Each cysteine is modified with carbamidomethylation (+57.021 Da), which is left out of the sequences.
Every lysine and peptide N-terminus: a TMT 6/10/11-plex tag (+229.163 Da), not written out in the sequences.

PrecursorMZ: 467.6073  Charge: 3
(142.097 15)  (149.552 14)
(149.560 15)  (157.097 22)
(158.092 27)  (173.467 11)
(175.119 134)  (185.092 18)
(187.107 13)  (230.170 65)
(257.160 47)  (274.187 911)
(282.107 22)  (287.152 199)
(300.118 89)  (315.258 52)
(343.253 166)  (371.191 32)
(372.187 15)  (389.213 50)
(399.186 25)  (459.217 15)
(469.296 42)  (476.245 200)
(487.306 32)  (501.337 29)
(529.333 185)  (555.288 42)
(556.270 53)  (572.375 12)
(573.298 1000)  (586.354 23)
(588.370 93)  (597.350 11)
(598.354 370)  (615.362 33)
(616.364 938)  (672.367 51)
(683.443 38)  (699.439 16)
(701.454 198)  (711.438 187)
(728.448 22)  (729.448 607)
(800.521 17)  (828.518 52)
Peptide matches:
1) LWSLVPSDVR, secure, 99%
Mods: only the fixed ones
Formula: C62[13C]4H106N15[15N]O17
Share of listed intensity explained: 95%
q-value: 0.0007
Species: Chaetomium thermophilum
Residues whose order the peaks leave open: none
Peaks accounted for: [(157.097, "int(PS-CO)"), (158.092, "y1-NH3"), (175.119, "y1"), (185.092, "int(PS)"), (230.170, "whole tag"), (257.160, "y2-NH3"), (274.187, "y2"), (282.107, "int(PSD-H2O)"), (287.152, "y5 2+"), (300.118, "int(PSD)"), (315.258, "a1"), (343.253, "b1"), (372.187, "y3-NH3"), (389.213, "y3"), (399.186, "int(VPSD)"), (459.217, "y4-NH3"), (476.245, "y4"), (501.337, "a2"), (529.333, "b2"), (555.288, "y5-H2O"), (556.270, "y5-NH3"), (573.298, "y5"), (588.370, "a3"), (598.354, "b3-H2O"), (616.364, "b3"), (672.367, "y6"), (701.454, "a4"), (711.438, "b4-H2O"), (729.448, "b4"), (800.521, "a5"), (828.518, "b5")]

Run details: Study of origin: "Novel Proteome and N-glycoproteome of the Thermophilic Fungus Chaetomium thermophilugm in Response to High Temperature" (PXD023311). The sample derives from Thermochaetoides thermophila. Conditions of this sample: strain: CGMCC 3.17990; material: mycelium; medium: CCM medium; time: 3 days growth; temperature: 30, 50 and 55 °C mixed in one TMT set; fraction: 8. Enzymatic digestion was performed using trypsin. Instrument = Q Exactive Plus; fragmentation = HCD.